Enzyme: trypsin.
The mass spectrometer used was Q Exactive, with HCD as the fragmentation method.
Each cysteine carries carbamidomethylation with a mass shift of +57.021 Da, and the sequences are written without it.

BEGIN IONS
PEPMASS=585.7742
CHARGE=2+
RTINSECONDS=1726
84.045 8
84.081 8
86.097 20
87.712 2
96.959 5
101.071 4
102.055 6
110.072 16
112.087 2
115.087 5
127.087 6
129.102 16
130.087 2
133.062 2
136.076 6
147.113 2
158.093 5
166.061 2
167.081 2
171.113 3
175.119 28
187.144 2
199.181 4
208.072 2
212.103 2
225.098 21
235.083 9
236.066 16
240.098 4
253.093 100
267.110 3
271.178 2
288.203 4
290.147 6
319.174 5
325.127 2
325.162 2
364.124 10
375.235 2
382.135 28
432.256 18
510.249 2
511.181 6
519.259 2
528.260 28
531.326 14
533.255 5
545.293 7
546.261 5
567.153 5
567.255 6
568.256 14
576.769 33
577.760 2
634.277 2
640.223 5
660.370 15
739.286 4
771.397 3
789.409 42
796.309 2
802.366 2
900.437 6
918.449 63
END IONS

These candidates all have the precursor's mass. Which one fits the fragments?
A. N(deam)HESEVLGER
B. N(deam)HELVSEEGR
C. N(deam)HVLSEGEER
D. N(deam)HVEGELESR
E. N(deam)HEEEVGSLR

Choice E (N(deam)HEEEVGSLR). Ion types: b and y; matched: 6 for A, 6 for B, 4 for C, 4 for D and 15 for E.

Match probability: 0.99
Ions assigned: b2 = 253.093, y8 = 918.449, y7 = 789.409, precursor-H2O++ = 576.769, y1 = 175.119, b3 = 382.135, y9++ = 528.260, a2 = 225.098, imm L/I = 86.097, y4 = 432.256, b2-NH3 = 236.066, imm H = 110.072, y6 = 660.370, y5 = 531.326, b3-H2O = 364.124, b2-H2O = 235.083, imm E-H2O = 84.045, imm E = 102.055, y8-H2O = 900.437, b4 = 511.181, b5 = 640.223, y1-NH3 = 158.093, b6 = 739.286, y2 = 288.203, internal HE = 267.110, y7-H2O = 771.397, y3 = 375.235, imm R-NH3 = 112.087, y9-H2O++ = 519.259, y2-NH3 = 271.178, b7 = 796.309